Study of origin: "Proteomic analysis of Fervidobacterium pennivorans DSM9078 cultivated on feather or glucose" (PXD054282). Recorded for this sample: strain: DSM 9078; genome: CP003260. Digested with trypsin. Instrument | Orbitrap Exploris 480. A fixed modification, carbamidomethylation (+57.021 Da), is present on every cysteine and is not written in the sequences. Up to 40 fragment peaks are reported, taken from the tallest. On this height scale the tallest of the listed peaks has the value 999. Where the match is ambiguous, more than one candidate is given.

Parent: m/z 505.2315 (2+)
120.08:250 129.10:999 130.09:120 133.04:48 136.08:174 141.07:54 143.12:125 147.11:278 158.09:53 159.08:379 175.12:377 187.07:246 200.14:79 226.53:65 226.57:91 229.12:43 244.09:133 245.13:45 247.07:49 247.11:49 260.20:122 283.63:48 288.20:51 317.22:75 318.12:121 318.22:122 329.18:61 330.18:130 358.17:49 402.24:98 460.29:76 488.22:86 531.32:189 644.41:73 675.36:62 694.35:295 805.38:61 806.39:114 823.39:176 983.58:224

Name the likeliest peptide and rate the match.
DAEYENLR
Match probability: 99%

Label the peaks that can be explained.
136.08 imm Y
158.09 y1-NH3+
159.08 a2+
175.12 y1+
187.07 b2+
288.20 y2+
402.24 y3+
694.35 y5+
805.38 y6-H2O+
823.39 y6+

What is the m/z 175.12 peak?
Ion: y1+. m/z: 175.12. Corresponds to the last residue (R), charge 1+.

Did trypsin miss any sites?
None present.

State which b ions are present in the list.
b2.

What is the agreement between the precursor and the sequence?
Theoretical m/z 505.2329; mass error -2.8 ppm.